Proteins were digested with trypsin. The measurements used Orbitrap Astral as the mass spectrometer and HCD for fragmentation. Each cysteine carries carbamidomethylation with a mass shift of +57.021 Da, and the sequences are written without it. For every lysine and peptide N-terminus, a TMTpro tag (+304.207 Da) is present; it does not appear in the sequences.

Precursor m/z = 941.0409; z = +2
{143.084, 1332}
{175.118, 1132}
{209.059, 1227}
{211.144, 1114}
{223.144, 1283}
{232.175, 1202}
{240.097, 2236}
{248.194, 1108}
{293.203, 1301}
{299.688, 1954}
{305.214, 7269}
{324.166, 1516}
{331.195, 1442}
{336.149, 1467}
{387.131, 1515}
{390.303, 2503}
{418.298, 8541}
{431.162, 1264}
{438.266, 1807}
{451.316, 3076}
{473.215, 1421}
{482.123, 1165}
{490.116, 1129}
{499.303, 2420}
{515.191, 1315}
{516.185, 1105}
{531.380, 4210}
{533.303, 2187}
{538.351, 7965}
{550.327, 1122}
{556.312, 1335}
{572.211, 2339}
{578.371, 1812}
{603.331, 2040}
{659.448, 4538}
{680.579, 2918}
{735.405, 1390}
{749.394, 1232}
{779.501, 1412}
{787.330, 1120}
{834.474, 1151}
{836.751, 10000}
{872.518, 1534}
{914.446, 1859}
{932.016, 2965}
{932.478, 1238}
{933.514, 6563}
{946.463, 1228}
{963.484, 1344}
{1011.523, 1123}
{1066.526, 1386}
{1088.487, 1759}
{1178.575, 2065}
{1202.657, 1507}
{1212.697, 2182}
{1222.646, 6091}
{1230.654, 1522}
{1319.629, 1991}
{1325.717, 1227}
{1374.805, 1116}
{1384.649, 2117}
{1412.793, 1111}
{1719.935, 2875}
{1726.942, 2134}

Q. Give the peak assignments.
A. 305.214 -> intact tag; 387.131 -> int(PCE); 390.303 -> a1; 418.298 -> b1; 451.316 -> y1; 515.191 -> int(PCEQ); 531.380 -> b2; 538.351 -> y2; 659.448 -> b3; 779.501 -> y4; 1202.657 -> a8; 1222.646 -> y8; 1230.654 -> b8; 1325.717 -> b9-H2O

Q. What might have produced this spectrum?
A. ILQGPCEQISK (very strong)